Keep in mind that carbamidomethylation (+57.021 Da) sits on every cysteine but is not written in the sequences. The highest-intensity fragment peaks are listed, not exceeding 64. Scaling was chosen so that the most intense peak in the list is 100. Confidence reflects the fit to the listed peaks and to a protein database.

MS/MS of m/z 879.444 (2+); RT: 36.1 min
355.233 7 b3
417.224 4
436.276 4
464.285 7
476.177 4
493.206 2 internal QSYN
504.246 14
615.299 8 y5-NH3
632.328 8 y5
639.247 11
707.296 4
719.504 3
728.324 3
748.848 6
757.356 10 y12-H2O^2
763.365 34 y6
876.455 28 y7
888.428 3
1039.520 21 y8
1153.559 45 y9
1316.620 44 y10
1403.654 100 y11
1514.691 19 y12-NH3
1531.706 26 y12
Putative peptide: ILQSYNYLMQDEIK
Probability correct: 99%
PTMs: none | Formula: C79H124N18O25S | Calculated mass: 1756.8706 Da | Bonds covered: 8 of 13 | Taxon: Arabidopsis thaliana | Order not fixed by the main ion series: Q10-K14

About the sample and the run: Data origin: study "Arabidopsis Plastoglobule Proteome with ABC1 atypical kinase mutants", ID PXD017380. Taxon: Arabidopsis thaliana. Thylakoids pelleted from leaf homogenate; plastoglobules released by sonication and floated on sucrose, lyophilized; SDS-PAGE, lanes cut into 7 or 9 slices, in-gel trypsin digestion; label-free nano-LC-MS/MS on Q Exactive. Experimental condition: strain: Col-0; time: 2.5 weeks growth; medium: soil, 16 hour photoperiod. The protein sample was treated with trypsin for digestion. Instrument for these spectra: Q Exactive.